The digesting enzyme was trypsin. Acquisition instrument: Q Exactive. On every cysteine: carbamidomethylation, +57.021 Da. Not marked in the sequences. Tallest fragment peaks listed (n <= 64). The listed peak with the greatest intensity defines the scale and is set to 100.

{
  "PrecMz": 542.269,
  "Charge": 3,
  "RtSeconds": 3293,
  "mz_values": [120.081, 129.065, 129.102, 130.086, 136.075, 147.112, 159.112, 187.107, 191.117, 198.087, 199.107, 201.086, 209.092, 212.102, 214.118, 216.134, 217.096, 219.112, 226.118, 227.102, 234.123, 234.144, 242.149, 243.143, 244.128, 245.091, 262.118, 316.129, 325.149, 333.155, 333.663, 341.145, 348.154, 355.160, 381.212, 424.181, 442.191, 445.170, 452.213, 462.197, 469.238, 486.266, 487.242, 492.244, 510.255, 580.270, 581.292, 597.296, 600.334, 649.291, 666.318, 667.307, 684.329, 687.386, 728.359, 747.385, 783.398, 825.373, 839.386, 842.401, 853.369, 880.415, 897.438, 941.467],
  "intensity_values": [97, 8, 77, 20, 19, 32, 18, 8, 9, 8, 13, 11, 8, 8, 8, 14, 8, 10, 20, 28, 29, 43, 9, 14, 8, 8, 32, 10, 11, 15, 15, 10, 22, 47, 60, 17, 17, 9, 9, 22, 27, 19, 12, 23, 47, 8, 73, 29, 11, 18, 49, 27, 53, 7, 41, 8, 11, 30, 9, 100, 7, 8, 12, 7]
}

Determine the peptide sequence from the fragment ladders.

With m/z 542.269 and charge 3+, the precursor has a neutral mass of 1623.785 Da.

The y ladder begins at 19.018 (water plus a proton) and is read from the C-terminus:
y1 147.112: +128.094 = K
y2 234.144: +87.032 = S
y3 381.212: +147.068 = F
y4 510.255: +129.043 = E
y5 581.292: +71.037 = A
y6 728.359: +147.067 = F
y7 842.401: +114.042 = N
y8 941.467: +99.066 = V
End of the y ladder to MH+: 683.33 = a gap (residues unknown)

The b-ion series, read from the N-terminus, with a start of 1.007 (one proton):
b2 243.143: +242.136 = a gap that may be E + L/I, or K + N (this step gives no order)
b4 469.238: +226.095 = a gap that may be E + P (this step gives no order)
b5 597.296: +128.058 = Q
b6 684.329: +87.033 = S
b7 783.398: +99.069 = V
b8 897.438: +114.040 = N

Sequence with mass gaps: [242.136 Da][226.095 Da]QSVNFAEFSK.

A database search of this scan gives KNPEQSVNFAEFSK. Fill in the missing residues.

Gap 242.136 -> KN (242.138)
Gap 226.095 -> PE (226.095)
Whole peptide: calculated 1623.789 Da, measured 1623.785.

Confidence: 99%
Annotated peaks: 120.081 [imm. F]; 129.102 [y1-H2O]; 130.086 [y1-NH3]; 147.112 [y1]; 159.112 [internal-SV-CO]; 187.107 [internal-SV]; 191.117 [internal-FA-CO]; 199.107 [internal-PE-CO]; 201.086 [internal-AE]; 209.092 [internal-PE-H2O]; 212.102 [internal-NP]; 214.118 [internal-VN]; 216.134 [y2-H2O]; 219.112 [internal-FA]; 226.118 [b2-NH3]; 227.102 [internal-PE]; 234.123 [internal-NF-CO]; 234.144 [y2]; 243.143 [b2]; 262.118 [internal-NF]; 333.155 [internal-NFA]; 333.663 [b6-H2O²⁺]; 341.145 [internal-NPE]; 348.154 [internal-FAE]; 355.160 [internal-PEQ]; 381.212 [y3]; 442.191 [internal-PEQS]; 452.213 [b4-NH3]; 462.197 [internal-NFAE]; 469.238 [b4]; 492.244 [y4-H2O]; 510.255 [y4]; 580.270 [b5-NH3]; 581.292 [y5]; 597.296 [b5]; 666.318 [b6-H2O]; 667.307 [b6-NH3]; 684.329 [b6]; 728.359 [y6]; 783.398 [b7]; 825.373 [y7-NH3]; 842.401 [y7]; 880.415 [b8-NH3]; 897.438 [b8]; 941.467 [y8]